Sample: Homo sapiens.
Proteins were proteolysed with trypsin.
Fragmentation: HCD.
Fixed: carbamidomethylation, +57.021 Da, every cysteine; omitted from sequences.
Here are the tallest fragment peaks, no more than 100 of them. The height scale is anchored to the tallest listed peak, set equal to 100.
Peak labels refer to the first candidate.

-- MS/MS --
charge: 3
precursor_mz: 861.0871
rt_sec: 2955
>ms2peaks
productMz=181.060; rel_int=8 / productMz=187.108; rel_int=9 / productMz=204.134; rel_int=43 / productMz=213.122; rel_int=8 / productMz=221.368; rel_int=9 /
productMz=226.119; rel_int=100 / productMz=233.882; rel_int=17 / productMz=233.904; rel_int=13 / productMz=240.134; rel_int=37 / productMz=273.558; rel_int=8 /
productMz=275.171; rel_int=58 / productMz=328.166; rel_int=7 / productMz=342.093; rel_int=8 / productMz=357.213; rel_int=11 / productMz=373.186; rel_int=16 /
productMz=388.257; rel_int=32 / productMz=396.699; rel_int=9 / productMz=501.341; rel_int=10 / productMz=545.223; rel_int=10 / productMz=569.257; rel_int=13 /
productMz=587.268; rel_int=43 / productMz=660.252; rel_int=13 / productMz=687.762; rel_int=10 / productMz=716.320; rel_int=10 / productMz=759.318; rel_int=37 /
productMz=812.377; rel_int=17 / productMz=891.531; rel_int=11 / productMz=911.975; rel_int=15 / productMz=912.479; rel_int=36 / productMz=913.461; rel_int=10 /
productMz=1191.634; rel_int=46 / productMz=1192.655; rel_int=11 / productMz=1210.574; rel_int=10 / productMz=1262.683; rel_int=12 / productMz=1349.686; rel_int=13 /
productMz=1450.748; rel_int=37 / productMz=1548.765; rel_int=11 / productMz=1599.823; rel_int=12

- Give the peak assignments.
  204.13 y2, 275.17 y3, 388.26 y4, 501.34 y5, 891.53 y8, 1191.63 y11, 1262.68 y12, 1349.69 y13, 1450.75 y14, 911.98 y17++, 545.22 b4, 660.25 b5, 759.32 b6, 187.11 y2-NH3, 226.12 int(PQ), 357.21 int(DKL), 373.19 int(PQF)

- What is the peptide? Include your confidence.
  1. (carb)-EKEDDVPQFTSAGENFDKLLAGK - almost certain, 99%

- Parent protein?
  Cytosol aminopeptidase (LAP3, P28838), residues 44 to 66.